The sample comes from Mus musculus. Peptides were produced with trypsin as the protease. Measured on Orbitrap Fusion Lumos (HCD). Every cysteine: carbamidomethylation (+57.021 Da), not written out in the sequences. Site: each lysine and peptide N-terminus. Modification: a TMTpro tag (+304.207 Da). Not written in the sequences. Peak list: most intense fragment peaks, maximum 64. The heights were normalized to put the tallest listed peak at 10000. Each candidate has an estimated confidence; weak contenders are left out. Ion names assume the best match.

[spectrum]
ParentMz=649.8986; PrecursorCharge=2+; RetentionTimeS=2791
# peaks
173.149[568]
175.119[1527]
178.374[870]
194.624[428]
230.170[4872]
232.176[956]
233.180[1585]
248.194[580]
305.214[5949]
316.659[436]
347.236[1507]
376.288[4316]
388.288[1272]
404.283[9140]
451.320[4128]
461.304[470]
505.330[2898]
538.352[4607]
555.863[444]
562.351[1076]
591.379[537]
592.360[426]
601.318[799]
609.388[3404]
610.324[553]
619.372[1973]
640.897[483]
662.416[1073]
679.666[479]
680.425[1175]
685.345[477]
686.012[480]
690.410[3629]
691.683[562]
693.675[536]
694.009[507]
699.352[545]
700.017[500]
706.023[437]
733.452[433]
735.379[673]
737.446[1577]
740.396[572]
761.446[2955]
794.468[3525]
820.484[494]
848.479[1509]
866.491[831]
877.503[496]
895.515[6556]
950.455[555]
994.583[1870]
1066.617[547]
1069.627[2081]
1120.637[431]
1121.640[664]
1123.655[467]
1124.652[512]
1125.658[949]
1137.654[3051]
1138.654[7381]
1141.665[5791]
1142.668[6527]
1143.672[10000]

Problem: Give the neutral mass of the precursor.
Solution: First m/z − 1.00728, then × 2: 1297.783 Da.

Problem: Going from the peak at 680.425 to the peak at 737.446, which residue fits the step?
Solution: Observed difference: 57.021. Matching residue: glycine (G). Residue mass: 57.021.

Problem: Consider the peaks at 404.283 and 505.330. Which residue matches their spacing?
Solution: Observed difference: 101.047. Matching residue: threonine (T). Residue mass: 101.048.

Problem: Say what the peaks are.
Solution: y1 = 451.320, y2 = 538.352, y3 = 609.388, y4 = 680.425, y5 = 737.446, y6 = 794.468, y7 = 895.515, b1 = 404.283, b2 = 505.330, b3 = 562.351, b4 = 619.372, b5 = 690.410, b6 = 761.446, b7 = 848.479, y3-H2O = 591.379, y3-NH3 = 592.360, y4-H2O = 662.416, y7-H2O = 877.503, a1 = 376.288, a6 = 733.452, a7 = 820.484, parent-H2O(2+) = 640.897, whole tag = 305.214

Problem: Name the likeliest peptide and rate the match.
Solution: VTGGAASK
Assignment confidence: 0.99

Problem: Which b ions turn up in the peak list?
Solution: b1, b2, b3, b4, b5, b6 and b7.

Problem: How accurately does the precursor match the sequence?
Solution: The error is -1.9 ppm relative to the theoretical m/z of 649.8998.

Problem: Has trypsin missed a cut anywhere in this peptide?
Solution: None present.

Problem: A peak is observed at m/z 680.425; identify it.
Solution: The peak at m/z 680.425 is y4: the last 4 residues (AASK), charge 1+.